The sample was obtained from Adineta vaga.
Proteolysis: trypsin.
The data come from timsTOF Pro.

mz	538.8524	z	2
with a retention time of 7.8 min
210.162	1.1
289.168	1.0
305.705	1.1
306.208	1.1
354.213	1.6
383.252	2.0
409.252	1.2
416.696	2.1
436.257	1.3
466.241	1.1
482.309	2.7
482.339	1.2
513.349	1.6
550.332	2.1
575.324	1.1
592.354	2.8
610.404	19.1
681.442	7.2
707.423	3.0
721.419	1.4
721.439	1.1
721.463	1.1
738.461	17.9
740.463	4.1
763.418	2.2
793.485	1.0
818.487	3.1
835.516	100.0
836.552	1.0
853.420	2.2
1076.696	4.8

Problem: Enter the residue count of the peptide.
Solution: Number of residues: 10.

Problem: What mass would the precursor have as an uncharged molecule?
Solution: From (m/z − 1.00728) × 2 we get 1075.690 Da.

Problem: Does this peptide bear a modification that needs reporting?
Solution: Modifications to report: none.

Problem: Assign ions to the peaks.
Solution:
mz,ion
835.52,y8
610.40,y5
738.46,y7
681.44,y6
1076.70,p
818.49,y8-NH3
592.35,int. PGAPIR
482.31,y9²⁺
354.21,int. KPGA
513.35,y4
436.26,int. PGAPI
305.71,y5²⁺
721.44,y7-NH3

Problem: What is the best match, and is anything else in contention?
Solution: LKPGAPIRPK
Confidence: firm
Competing matches: none

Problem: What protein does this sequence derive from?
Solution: Calponin-homology (CH) domain-containing protein (XAT740_LOCUS12059, A0A814EYK4, Adineta ricciae), residues 289 to 298 (shared; other genes: 9).

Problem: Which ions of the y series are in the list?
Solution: y4, y5, y6, y7, y8 and y9.

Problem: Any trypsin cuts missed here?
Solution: No.